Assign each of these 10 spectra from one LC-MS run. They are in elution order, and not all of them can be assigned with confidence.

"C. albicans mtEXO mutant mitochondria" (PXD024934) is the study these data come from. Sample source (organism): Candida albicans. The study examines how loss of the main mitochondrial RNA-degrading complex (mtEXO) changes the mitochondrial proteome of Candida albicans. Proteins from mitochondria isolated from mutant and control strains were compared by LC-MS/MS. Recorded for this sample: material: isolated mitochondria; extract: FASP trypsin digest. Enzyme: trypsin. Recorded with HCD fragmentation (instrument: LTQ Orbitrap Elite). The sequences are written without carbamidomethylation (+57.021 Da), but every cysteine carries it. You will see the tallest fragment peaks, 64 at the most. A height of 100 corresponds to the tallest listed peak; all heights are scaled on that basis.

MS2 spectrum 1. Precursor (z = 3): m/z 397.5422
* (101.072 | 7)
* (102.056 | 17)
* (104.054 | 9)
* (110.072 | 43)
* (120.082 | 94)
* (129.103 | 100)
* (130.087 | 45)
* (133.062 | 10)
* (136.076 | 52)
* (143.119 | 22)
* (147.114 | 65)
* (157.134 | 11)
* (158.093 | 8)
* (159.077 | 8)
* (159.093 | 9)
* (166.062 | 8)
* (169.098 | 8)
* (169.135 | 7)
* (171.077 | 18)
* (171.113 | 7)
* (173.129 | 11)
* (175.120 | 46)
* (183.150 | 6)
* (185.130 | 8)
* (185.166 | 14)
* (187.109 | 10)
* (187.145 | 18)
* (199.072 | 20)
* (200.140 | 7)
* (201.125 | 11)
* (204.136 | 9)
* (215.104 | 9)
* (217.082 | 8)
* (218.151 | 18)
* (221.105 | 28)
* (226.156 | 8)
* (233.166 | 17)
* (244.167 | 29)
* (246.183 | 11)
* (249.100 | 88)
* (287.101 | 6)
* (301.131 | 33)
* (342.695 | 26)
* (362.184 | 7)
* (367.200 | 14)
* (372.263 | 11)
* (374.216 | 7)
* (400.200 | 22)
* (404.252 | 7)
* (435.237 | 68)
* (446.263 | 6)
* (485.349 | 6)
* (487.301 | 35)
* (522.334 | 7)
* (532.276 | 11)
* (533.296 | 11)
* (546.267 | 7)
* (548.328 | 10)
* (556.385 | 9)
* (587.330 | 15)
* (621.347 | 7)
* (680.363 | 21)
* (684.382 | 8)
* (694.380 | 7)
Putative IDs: {"NEDEFAIKPK": "fairly confident"}
Matched peaks: 147.114: y1; 244.167: y2; 372.263: y3; 485.349: y4; 556.385: y5; 129.103: y1-H2O; 130.087: y1-NH3; 226.156: y2-H2O; 102.056: imm(E); 120.082: imm(F)

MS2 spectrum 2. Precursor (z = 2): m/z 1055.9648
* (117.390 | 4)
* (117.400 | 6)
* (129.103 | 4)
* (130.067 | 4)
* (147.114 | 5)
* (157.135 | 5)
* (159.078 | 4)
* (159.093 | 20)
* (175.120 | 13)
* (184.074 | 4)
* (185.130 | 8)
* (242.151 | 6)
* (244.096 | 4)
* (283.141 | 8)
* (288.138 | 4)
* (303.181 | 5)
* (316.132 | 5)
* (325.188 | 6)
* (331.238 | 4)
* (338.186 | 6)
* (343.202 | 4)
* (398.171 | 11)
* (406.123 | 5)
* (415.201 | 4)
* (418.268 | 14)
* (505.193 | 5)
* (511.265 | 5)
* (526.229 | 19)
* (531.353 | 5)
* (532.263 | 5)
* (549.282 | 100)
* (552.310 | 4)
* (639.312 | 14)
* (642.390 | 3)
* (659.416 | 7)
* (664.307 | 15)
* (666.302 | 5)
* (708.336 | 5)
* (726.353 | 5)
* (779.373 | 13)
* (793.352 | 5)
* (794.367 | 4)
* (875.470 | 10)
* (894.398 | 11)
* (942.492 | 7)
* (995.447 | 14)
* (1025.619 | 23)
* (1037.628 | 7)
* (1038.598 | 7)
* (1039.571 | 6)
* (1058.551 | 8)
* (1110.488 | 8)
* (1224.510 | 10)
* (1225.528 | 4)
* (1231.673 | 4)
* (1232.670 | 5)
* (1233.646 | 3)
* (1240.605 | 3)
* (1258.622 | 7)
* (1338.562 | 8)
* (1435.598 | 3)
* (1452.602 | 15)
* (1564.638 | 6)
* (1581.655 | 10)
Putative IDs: {"LAGTWENNNDTTEDPNYR selected as M+1": "confident"}
Matched peaks: 175.120: y1; 338.186: y2; 549.282: y4; 664.307: y5; 793.352: y6; 894.398: y7; 995.447: y8; 1110.488: y9; 1224.510: y10; 1338.562: y11; 1452.602: y12; 1581.655: y13; 185.130: b2; 242.151: b3; 343.202: b4; 532.263: y4-NH3; 1435.598: y12-NH3; 1564.638: y13-NH3; 325.188: b4-H2O; 511.265: b5-H2O; 157.135: a2; 159.078: internal GT; 244.096: internal EN; 288.138: internal TW; 316.132: internal WE; 159.093: imm(W)

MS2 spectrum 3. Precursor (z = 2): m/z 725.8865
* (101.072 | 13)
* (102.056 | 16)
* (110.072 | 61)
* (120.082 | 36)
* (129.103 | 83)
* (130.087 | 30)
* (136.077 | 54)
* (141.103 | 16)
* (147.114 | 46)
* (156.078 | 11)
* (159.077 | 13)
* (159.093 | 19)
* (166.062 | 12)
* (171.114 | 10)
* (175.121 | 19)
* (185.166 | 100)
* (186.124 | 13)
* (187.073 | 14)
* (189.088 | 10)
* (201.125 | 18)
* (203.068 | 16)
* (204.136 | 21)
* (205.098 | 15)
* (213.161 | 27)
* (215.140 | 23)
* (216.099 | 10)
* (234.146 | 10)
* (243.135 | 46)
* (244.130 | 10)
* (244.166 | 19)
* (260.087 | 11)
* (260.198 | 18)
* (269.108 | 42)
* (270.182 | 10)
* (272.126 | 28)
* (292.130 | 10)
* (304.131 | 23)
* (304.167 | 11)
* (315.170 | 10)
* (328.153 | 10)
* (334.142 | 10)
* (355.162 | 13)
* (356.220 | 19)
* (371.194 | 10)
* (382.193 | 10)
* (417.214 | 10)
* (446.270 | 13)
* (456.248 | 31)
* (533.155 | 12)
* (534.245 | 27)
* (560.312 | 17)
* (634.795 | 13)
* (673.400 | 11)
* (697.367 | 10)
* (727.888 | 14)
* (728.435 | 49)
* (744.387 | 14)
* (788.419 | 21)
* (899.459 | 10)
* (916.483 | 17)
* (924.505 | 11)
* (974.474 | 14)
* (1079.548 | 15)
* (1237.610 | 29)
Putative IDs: {"VIGTYQDINGELK selected as M+1": "confident"}
Matched peaks: 147.114: y1; 260.198: y2; 446.270: y4; 560.312: y5; 673.400: y6; 788.419: y7; 916.483: y8; 1079.548: y9; 1237.610: y11; 213.161: b2; 270.182: b3; 129.103: y1-H2O; 130.087: y1-NH3; 899.459: y8-NH3; 185.166: a2; 101.072: imm(Q); 102.056: imm(E); 136.077: imm(Y)

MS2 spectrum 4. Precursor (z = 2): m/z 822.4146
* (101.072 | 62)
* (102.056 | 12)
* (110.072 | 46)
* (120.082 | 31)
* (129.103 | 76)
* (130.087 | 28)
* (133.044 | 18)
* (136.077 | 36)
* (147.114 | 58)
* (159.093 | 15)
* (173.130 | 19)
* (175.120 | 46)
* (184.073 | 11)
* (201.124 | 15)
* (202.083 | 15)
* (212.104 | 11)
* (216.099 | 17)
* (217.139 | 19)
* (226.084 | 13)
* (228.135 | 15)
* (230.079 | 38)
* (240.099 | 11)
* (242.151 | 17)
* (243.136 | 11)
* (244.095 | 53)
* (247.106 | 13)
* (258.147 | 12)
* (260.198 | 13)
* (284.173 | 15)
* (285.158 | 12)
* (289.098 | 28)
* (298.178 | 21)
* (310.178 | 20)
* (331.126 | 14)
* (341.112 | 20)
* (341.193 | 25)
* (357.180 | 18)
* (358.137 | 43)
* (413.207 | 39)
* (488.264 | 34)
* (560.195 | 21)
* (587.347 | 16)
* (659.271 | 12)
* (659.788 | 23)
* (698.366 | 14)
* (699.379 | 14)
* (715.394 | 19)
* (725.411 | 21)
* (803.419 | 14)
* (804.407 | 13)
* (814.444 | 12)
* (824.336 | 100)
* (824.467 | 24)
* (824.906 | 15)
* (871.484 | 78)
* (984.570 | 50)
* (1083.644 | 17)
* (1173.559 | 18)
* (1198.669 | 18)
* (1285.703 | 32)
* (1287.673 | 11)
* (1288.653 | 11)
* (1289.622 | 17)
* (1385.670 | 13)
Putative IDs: {"NDQSDVLGVQVFGHK selected as M+1": "confident"}
Matched peaks: 147.114: y1; 284.173: y2; 341.193: y3; 488.264: y4; 715.394: y6; 871.484: y8; 984.570: y9; 1083.644: y10; 1198.669: y11; 1285.703: y12; 230.079: b2; 358.137: b3; 560.195: b5; 659.271: b6; 129.103: y1-H2O; 130.087: y1-NH3; 698.366: y6-NH3; 341.112: b3-NH3; 202.083: a2; 285.158: internal GVQ; 331.126: internal DQS; 101.072: imm(Q); 110.072: imm(H); 120.082: imm(F)

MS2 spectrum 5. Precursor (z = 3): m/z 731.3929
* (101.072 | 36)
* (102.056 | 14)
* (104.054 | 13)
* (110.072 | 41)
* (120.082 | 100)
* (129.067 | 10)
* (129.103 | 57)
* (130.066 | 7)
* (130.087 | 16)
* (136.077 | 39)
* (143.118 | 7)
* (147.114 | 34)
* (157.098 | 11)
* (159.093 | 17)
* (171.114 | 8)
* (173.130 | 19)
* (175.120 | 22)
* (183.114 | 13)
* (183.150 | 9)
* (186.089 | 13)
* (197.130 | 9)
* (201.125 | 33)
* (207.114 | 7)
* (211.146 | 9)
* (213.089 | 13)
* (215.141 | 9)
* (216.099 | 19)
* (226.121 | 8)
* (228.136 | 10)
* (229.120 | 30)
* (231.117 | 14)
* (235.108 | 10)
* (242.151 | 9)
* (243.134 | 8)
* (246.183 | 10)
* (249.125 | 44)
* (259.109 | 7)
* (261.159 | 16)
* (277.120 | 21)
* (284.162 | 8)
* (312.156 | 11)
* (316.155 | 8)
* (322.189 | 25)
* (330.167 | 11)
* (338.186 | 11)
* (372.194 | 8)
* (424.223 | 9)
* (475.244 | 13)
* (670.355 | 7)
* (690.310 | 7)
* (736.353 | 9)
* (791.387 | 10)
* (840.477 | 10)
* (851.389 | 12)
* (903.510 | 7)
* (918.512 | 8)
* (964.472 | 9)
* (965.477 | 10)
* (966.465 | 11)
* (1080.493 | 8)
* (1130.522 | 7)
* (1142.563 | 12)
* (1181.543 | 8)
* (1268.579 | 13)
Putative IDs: {"LNMQHVSTAQLQGLFVYNK selected as M+1": "tentative"}
Matched peaks: 147.114: y1; 261.159: y2; 424.223: y3; 670.355: y5; 840.477: y7; 228.136: b2; 129.103: y1-H2O; 130.087: y1-NH3; 964.472: b9-H2O; 965.477: b9-NH3; 101.072: imm(Q); 104.054: imm(M); 110.072: imm(H); 120.082: imm(F); 136.077: imm(Y)

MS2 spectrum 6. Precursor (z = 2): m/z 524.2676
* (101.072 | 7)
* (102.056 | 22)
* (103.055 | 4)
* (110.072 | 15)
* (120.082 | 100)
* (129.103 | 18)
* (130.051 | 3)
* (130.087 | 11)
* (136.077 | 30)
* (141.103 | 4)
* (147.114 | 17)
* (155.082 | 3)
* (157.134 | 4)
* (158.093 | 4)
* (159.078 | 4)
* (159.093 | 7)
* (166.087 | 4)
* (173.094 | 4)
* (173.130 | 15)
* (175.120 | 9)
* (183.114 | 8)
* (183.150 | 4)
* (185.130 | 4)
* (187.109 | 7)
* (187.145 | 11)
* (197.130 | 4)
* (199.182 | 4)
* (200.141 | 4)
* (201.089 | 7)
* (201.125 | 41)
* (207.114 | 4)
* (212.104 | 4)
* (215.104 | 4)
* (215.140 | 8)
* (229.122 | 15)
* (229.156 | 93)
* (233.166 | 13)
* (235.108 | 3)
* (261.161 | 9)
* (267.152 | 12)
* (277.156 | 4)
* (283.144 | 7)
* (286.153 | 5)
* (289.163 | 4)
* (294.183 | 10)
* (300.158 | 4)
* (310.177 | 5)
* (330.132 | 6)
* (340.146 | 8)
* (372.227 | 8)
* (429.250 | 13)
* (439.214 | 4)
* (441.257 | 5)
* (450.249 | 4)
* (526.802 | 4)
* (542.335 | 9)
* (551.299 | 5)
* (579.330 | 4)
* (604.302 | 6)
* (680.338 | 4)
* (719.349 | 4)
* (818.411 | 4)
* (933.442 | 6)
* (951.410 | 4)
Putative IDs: {"IDVDYFFK selected as M+1": "confident"}
Matched peaks: 147.114: y1; 294.183: y2; 441.257: y3; 604.302: y4; 719.349: y5; 818.411: y6; 933.442: y7; 229.122: b2; 129.103: y1-H2O; 130.087: y1-NH3; 277.156: y2-NH3; 310.177: b3-H2O; 201.125: a2; 330.132: internal DVD; 120.082: imm(F); 136.077: imm(Y)

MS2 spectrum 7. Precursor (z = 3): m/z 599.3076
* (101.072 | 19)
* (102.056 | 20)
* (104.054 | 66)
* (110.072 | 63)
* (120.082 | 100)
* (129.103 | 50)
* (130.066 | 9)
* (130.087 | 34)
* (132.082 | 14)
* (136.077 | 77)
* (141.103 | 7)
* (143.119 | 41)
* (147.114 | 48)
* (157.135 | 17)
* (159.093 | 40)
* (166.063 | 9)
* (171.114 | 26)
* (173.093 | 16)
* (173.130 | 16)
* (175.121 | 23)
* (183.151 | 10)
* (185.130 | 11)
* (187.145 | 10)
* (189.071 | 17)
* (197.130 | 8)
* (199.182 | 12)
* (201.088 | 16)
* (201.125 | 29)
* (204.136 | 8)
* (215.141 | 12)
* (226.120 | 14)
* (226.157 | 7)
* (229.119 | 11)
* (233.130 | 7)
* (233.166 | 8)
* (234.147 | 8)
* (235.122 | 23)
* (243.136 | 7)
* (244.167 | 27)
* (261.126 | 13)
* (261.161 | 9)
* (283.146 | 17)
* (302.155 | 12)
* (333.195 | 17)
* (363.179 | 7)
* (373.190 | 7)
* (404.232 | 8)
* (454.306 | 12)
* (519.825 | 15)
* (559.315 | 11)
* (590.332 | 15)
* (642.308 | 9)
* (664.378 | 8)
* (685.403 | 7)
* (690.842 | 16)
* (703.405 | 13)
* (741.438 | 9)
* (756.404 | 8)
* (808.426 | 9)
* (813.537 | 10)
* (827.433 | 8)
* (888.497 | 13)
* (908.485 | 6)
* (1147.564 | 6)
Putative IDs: {"MGLIPHQEADWLAWK selected as M+1": "confident"}
Matched peaks: 147.114: y1; 333.195: y2; 404.232: y3; 703.405: y5; 642.308: y10 2+; 690.842: y11 2+; 189.071: b2; 302.155: b3; 129.103: y1-H2O; 130.087: y1-NH3; 363.179: internal PHQ; 101.072: imm(Q); 102.056: imm(E); 104.054: imm(M); 110.072: imm(H); 159.093: imm(W)

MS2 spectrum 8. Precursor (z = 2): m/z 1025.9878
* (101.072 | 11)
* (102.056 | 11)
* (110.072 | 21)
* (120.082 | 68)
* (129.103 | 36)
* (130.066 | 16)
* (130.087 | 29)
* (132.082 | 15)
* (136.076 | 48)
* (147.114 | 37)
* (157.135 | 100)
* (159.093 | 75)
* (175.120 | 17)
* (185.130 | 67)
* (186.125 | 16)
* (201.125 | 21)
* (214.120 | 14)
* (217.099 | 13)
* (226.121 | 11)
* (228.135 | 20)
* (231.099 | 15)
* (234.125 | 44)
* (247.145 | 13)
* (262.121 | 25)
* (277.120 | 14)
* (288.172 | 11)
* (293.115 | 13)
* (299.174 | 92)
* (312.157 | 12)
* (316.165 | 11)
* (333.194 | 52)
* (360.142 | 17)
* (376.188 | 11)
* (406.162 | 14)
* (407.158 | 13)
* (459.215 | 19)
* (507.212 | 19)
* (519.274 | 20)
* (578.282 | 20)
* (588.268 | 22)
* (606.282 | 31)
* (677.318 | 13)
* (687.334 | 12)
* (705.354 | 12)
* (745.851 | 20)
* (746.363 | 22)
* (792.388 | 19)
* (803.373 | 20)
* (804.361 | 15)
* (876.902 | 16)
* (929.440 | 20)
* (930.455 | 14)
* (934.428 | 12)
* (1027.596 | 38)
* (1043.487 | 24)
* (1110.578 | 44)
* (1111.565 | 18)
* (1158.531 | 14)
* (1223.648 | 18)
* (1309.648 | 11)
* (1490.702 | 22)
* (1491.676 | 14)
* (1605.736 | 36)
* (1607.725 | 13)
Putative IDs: {"AINFN[Deamidated]GGGYLNHCLWWK": "confident"}
Matched peaks: 147.114: y1; 333.194: y2; 519.274: y3; 792.388: y5; 929.440: y6; 1043.487: y7; 1490.702: y12; 745.851: y12 2+; 1605.736: y13; 803.373: y13 2+; 876.902: y14 2+; 185.130: b2; 299.174: b3; 129.103: y1-H2O; 130.087: y1-NH3; 316.165: y2-NH3; 157.135: a2; 228.135: internal IN; 234.125: internal NF-CO; 262.121: internal NF; 110.072: imm(H); 120.082: imm(F); 136.076: imm(Y); 159.093: imm(W)

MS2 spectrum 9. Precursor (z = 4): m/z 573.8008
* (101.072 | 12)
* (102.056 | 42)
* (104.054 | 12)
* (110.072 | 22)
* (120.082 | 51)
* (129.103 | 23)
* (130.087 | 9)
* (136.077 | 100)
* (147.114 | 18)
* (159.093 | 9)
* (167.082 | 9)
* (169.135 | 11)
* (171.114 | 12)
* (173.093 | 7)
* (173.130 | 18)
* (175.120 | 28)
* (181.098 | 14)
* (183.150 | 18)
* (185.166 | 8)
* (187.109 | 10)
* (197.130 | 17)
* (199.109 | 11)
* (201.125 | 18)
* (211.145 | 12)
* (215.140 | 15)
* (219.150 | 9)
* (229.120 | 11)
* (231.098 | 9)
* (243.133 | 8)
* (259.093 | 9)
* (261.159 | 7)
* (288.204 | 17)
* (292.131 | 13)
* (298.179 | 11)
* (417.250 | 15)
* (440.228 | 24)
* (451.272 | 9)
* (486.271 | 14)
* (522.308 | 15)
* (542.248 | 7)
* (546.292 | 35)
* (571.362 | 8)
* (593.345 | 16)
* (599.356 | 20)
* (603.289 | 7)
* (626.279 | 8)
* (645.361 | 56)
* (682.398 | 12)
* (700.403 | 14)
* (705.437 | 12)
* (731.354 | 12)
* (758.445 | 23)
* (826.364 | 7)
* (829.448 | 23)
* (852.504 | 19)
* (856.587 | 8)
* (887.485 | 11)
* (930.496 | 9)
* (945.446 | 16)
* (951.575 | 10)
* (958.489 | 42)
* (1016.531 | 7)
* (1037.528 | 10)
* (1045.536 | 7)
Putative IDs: {"RAPDYQVDVPISEDLAALYR selected as M+1": "fairly confident"}
Matched peaks: 175.120: y1; 451.272: y3; 522.308: y4; 593.345: y5; 1037.528: y9; 440.228: b4; 603.289: b5; 731.354: b6; 945.446: b8; 298.179: internal PIS; 542.248: internal PISED; 101.072: imm(Q); 102.056: imm(E); 136.077: imm(Y)

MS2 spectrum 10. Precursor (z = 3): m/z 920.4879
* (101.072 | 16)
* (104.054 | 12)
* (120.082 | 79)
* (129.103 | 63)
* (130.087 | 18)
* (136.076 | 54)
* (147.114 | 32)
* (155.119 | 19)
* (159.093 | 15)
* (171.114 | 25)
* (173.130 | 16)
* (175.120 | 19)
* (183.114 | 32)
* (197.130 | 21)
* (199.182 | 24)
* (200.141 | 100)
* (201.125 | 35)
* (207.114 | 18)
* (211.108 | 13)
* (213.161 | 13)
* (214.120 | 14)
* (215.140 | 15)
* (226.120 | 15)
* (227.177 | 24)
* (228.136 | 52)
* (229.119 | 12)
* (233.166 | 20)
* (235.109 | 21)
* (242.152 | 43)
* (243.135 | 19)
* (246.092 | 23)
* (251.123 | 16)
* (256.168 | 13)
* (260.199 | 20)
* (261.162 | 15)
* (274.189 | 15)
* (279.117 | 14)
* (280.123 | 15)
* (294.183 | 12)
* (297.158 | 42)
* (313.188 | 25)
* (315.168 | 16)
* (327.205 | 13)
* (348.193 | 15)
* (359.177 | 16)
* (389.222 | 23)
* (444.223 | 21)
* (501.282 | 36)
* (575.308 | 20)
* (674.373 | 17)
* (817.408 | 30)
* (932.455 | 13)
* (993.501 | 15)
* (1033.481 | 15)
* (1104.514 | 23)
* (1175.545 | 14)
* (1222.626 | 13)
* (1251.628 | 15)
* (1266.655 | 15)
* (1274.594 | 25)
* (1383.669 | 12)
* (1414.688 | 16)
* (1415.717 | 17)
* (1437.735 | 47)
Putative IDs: {"NLSFIQFIETKPDFYQIVGEEIK selected as M+1": "fairly confident", "NLSFIQ[Deamidated]FIETKPDFYQIVGEEIK": "doubtful"}
Matched peaks, assuming the first: 147.114: y1; 260.199: y2; 575.308: y5; 674.373: y6; 1437.735: y12; 228.136: b2; 315.168: b3; 129.103: y1-H2O; 130.087: y1-NH3; 211.108: b2-NH3; 297.158: b3-H2O; 444.223: b4-H2O; 200.141: a2; 327.205: internal TKP; 348.193: internal LSF; 389.222: internal FIQ; 101.072: imm(Q); 120.082: imm(F); 136.076: imm(Y)